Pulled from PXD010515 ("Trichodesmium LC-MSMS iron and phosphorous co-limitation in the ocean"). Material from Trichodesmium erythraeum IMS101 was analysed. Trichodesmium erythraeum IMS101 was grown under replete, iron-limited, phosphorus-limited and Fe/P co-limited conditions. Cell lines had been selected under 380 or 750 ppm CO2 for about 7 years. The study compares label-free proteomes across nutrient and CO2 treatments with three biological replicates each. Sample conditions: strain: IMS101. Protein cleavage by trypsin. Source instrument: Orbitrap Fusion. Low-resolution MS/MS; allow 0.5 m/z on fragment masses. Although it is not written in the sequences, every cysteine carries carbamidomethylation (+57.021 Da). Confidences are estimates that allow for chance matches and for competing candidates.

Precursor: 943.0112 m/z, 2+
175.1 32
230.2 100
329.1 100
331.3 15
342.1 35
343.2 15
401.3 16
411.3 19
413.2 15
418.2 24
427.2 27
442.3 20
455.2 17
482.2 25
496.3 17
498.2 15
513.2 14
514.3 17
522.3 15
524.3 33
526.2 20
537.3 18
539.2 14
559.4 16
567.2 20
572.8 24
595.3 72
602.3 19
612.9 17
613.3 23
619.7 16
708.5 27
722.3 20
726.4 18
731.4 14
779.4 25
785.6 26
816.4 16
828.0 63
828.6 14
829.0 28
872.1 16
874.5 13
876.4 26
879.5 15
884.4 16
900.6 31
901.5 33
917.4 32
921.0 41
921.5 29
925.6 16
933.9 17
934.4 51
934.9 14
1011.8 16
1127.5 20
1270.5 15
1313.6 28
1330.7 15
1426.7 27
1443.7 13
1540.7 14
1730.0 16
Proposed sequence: TQVILGENEGIESALRR (prob. 0.80); else TQVLLGENEGIESALRR (prob. 0.15)
The sequence fits with Ile and with Leu.
Precursor neutral mass: 1884.008 Da
Fragment annotation for the leading candidate: 175.1 is y1, 331.3 is y2, 602.3 is y5, 731.4 is y6, 901.5 is y8, 572.8 is y10++, 1330.7 is y12, 1443.7 is y13, 722.3 is y13++, 828.6 is y15++, 230.2 is b2, 329.1 is b3, 442.3 is b4, 427.2 is y3-NH3, 498.2 is y4-NH3, 884.4 is y8-NH3, 1127.5 is y10-NH3, 1313.6 is y12-NH3, 1426.7 is y13-NH3, 537.3 is b5-H2O, 595.3 is b6-NH3, 934.4 is precursor-H2O++